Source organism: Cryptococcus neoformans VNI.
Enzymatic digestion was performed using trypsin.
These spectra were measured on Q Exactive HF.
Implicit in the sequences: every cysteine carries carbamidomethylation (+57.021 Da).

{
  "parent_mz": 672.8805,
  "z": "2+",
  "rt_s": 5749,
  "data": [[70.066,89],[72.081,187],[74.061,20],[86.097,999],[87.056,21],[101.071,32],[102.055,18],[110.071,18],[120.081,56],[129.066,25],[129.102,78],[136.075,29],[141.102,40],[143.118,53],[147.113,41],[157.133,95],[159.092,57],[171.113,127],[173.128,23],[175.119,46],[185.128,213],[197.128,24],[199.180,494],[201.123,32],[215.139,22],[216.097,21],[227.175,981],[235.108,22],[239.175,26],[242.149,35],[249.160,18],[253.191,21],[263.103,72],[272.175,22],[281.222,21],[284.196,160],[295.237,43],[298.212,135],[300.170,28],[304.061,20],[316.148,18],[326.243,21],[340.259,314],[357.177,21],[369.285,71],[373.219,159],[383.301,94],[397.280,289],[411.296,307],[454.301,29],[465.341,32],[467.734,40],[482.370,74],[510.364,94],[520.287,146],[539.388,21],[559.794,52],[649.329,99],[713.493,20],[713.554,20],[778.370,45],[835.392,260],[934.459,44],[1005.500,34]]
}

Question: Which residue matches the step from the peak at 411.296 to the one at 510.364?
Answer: A gap of 99.068 fits valine (V), residue mass 99.068.

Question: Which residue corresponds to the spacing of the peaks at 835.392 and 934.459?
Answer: The distance between the peaks is 99.067, which fits the residue mass of valine (V), 99.068.

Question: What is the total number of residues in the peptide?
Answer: Its length is 12 residues.

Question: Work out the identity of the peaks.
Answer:
175.119  y1 +R
373.219  y3 +PT
520.287  y4 +F
649.329  y5 +E
778.370  y6 +E
835.392  y7 +G
934.459  y8 +V
467.734  y8(2+)
1005.500  y9 +A
559.794  y10(2+) +I
227.175  b2 +LL
340.259  b3 +I
411.296  b4 +A
510.364  b5 +V
199.180  a2
383.301  a4
482.370  a5
143.118  internal AV-CO
157.133  internal IA-CO
171.113  internal AV
185.128  internal IA
284.196  internal IAV
298.212  internal LIA
357.177  internal AVGE
397.280  internal LIAV
70.066  imm P
72.081  imm V
74.061  imm T
86.097  imm L/I
102.055  imm E
120.081  imm F

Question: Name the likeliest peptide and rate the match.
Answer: LLIAVGEEFPTR
Probability: 99%

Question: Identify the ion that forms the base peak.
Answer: m/z 86.097, ion imm L/I, the immonium ion of leucine or isoleucine.

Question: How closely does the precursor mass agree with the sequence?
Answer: Compared with the calculated m/z (672.8797), the error amounts to +1.1 ppm.